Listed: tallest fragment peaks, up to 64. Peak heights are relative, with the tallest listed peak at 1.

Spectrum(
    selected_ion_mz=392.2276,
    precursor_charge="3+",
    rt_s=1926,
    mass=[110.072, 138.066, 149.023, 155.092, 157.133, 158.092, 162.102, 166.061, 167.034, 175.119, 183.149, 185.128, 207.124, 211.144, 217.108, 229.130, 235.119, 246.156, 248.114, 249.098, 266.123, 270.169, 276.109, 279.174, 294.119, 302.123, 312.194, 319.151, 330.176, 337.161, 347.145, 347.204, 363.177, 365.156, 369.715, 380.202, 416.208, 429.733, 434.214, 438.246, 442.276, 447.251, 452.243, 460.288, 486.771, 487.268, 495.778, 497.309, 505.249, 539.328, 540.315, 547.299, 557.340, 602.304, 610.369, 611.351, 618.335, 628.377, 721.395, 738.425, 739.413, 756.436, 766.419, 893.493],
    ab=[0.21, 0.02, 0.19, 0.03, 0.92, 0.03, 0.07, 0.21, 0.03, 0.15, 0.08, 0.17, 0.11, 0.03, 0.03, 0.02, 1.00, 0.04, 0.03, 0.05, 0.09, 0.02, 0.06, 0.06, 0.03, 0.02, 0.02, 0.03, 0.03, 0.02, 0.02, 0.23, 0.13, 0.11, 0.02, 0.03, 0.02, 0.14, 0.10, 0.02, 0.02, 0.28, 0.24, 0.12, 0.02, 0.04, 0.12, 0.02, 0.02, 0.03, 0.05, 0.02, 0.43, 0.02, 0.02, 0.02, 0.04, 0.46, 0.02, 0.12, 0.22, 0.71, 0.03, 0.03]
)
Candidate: ALPHQAPLTAR 0.99
Modifications: none | Elemental formula: C52H87N17O14 | Matched intensity: 81% | Protein: Ras-like protein family member 12 (RASL12, Q9NYN1) | Protein's organism: Homo sapiens | Precursor neutral mass: 1173.661 Da | Residues whose order the peaks leave open: A1-L2
Assignments: 175.119 is y1 | 246.156 is y2 | 347.204 is y3 | 460.288 is y4 | 557.340 is y5 | 279.174 is y5(2+) | 628.377 is y6 | 756.436 is y7 | 893.493 is y8 | 447.251 is y8(2+) | 495.778 is y9(2+) | 185.128 is b2 | 547.299 is b5 | 618.335 is b6 | 158.092 is y1-NH3 | 229.130 is y2-NH3 | 330.176 is y3-NH3 | 442.276 is y4-H2O | 539.328 is y5-H2O | 540.315 is y5-NH3 | 270.169 is y5-H2O(2+) | 610.369 is y6-H2O | 611.351 is y6-NH3 | 738.425 is y7-H2O | 739.413 is y7-NH3 | 369.715 is y7-H2O(2+) | 438.246 is y8-H2O(2+) | 486.771 is y9-H2O(2+) | 487.268 is y9-NH3(2+) | 157.133 is a2 | 183.149 is internal LP-CO | 207.124 is internal PH-CO | 211.144 is internal LP | 235.119 is internal PH | 266.123 is internal HQ | 312.194 is internal PLT | 337.161 is internal HQA | 363.177 is internal PHQ | 434.214 is internal PHQA | 110.072 is imm. H

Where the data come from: Sample origin: Homo sapiens. Digestion enzyme: trypsin. Acquired with HCD fragmentation.